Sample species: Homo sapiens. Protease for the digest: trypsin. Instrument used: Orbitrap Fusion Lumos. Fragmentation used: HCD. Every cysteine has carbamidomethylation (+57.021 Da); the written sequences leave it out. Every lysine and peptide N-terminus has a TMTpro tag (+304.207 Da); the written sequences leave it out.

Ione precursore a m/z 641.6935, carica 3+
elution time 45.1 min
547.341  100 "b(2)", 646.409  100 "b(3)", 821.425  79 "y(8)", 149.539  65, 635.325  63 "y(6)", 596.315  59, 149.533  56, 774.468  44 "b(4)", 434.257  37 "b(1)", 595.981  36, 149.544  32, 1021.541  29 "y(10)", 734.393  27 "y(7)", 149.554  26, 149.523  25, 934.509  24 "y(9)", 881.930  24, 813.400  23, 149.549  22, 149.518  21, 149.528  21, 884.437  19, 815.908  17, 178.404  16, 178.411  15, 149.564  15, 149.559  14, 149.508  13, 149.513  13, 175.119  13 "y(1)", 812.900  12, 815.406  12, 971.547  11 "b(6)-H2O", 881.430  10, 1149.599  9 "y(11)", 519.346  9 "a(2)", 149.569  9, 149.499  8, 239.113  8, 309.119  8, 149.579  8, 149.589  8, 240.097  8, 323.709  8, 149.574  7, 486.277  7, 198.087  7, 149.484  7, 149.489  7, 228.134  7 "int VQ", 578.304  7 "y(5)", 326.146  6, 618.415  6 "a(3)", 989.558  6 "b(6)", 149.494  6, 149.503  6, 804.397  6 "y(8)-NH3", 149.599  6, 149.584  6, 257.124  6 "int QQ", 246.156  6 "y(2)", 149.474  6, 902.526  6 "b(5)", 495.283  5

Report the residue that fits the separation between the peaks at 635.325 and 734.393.
A gap of 99.068 fits valine (V), residue mass 99.068.

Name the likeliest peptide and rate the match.
1) EIVQQSLSVGNFAAR	99%

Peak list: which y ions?
y1, y2, y5, y6, y7, y8, y9, y10 and y11.

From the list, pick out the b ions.
b1, b2, b3, b4, b5 and b6.